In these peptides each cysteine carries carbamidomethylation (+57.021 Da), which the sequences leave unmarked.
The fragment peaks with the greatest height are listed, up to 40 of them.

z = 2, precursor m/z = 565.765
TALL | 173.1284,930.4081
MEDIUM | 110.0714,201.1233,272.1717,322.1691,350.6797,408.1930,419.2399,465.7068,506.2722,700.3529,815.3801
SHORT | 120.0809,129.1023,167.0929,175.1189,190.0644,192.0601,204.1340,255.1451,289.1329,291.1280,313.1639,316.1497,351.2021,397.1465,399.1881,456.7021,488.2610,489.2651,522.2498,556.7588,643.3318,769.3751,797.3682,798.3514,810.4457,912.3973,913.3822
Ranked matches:
1. SLDN(+0.98)GHSFPR | 99%
PTMs: deamidation on N4 | Chemical formula: C48H71N15O17 | Intensity explained: 89% | Bond coverage: 9 of 9 | Protein: Sushi domain-containing protein 2 (SUSD2, Q9UGT4) | Species: Homo sapiens | Precursor neutral mass: 1129.515 Da
Ions assigned: {"a_2": 173.1284, "y_8": 930.4081, "y_7": 815.3801, "y_6": 700.3529, "y_4": 506.2722, "y_7²⁺": 408.1930, "b_2": 201.1233, "imm H": 110.0714, "y_6²⁺": 350.6797, "y_5²⁺": 322.1691, "y_2": 272.1717, "y_8²⁺": 465.7068, "y_3": 419.2399, "y_5": 643.3318, "y_1": 175.1189, "y_8-H2O": 912.3973, "y_7-H2O²⁺": 399.1881, "y_2-NH3": 255.1451, "y_4-H2O": 488.2610, "y_8-H2O²⁺": 456.7021, "internal-N(+0.98)GHS": 397.1465, "b_3": 316.1497, "imm F": 120.0809, "y_7-H2O": 797.3682, "y_7-NH3": 798.3514, "y_5-H2O²⁺": 313.1639, "y_8-NH3": 913.3822, "parent-H2O²⁺": 556.7588, "y_9²⁺": 522.2498}

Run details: This one is from Homo sapiens. Conditions of this sample: clinical group: histologically normal; time: adult; material: lung; extract: basic reversed-phase peptide fractionation; method: basic reversed-phase fractionation, LTQ Orbitrap Velos; fraction: 23. Fragmentation by HCD.